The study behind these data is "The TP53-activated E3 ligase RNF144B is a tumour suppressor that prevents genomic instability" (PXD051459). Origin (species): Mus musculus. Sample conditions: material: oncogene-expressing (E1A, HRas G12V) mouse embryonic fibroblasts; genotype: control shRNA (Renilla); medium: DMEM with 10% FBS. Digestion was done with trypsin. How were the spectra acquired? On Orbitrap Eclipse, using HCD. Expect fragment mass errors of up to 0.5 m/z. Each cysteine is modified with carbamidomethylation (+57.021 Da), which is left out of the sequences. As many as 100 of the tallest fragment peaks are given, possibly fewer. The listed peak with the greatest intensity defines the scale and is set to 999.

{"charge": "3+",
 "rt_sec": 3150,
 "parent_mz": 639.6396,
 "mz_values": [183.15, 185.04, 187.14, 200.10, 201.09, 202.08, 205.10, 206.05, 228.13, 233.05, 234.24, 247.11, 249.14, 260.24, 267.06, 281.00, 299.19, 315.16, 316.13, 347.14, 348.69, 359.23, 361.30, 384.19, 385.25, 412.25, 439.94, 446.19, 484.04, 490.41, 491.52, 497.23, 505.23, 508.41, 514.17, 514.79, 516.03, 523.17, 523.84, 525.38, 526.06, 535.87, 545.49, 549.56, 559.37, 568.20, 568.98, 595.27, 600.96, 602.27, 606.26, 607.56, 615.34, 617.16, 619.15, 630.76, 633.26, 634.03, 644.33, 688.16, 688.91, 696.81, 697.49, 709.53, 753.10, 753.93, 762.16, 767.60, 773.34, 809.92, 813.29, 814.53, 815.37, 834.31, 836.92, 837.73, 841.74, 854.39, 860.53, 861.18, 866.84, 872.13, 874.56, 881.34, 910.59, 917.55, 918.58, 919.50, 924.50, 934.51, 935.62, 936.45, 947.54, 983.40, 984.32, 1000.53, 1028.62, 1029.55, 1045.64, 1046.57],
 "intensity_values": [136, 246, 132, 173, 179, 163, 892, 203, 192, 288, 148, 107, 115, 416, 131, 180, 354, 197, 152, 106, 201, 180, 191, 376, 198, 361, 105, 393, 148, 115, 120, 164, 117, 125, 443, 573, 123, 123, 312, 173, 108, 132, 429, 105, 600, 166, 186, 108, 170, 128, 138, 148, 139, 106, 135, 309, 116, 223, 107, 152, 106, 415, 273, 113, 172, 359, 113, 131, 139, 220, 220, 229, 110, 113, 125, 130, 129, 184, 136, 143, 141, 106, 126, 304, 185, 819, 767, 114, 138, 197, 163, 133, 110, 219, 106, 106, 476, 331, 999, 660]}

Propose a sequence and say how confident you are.
PSNILYMDESAHPDSIK
How sure: high

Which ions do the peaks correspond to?
- b2, 185.04
- y2, 260.24
- b3, 299.19
- b4, 412.25
- b5, 525.38
- y5, 559.37
- y11²⁺, 615.34
- y12²⁺, 696.81
- y14²⁺, 809.92
- y8, 854.39
- y16²⁺, 910.59
- b8, 934.51

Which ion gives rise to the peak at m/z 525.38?
Ion: b5. m/z: 525.38. Corresponds to the first 5 residues (PSNIL), charge 1+.